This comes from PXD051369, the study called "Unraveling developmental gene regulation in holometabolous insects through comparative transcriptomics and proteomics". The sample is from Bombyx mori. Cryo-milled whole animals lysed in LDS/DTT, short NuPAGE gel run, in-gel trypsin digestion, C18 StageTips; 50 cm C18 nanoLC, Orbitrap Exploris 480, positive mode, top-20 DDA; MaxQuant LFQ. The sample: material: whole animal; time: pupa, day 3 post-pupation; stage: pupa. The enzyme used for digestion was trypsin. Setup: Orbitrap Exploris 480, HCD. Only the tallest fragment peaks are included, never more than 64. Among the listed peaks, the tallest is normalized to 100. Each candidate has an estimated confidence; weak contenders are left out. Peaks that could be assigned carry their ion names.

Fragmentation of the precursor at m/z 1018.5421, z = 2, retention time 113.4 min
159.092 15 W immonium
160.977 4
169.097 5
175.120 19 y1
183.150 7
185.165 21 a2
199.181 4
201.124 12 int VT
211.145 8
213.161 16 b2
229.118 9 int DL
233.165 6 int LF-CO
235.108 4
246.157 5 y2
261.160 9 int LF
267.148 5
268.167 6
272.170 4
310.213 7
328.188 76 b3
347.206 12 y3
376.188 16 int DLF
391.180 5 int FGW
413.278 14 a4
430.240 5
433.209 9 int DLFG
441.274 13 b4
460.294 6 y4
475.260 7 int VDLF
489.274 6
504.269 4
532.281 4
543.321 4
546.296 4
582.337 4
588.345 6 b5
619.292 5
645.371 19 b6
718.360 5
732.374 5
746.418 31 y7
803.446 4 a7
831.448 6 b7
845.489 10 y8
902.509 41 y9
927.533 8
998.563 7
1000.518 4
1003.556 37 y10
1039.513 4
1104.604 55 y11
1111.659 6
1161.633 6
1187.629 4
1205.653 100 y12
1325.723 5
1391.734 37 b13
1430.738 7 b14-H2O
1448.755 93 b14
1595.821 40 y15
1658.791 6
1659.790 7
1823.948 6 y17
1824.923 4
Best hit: LVDLFGWTTTGVTGQITAR
Est. probability: 99%
Modified residues: none | Formula: C92H146N24O28 | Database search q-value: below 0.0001